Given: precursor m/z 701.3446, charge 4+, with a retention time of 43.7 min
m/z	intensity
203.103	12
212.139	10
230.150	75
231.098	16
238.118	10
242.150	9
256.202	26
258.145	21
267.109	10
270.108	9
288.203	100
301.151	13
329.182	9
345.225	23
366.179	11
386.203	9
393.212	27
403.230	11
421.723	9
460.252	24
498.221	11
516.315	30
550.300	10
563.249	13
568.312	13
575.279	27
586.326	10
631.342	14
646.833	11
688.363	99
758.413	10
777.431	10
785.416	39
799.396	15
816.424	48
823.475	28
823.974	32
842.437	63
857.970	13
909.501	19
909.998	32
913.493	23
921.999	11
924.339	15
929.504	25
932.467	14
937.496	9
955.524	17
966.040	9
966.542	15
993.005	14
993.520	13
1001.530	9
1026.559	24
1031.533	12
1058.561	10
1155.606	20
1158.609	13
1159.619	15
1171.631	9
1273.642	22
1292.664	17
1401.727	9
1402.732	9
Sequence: [+57.0215]-DKFDSC[+57.0215]NFNLIVHEAIGPGDLDLR
Probability: 0.75
Ion assignments: 288.203 y(2); 403.230 y(3); 516.315 y(4); 631.342 y(5); 688.363 y(6); 785.416 y(7); 393.212 y(7) 2+; 842.437 y(8); 421.723 y(8) 2+; 955.524 y(9); 1026.559 y(10); 1155.606 y(11); 1292.664 y(12); 646.833 y(12) 2+; 301.151 b(2); 563.249 b(4); 386.203 y(3)-NH3; 242.150 int(AIG); 267.109 int(HE); 270.108 int(PGD); 366.179 int(VHE); 498.221 int(PGDLD)

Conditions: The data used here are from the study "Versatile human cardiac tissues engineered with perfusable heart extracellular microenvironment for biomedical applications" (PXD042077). Taxon: Sus scrofa domesticus. The sample: material: decellularized heart extracellular matrix hydrogel. Proteins were cut into peptides with trypsin. Precursors were fragmented using HCD; instrument: Q Exactive HF.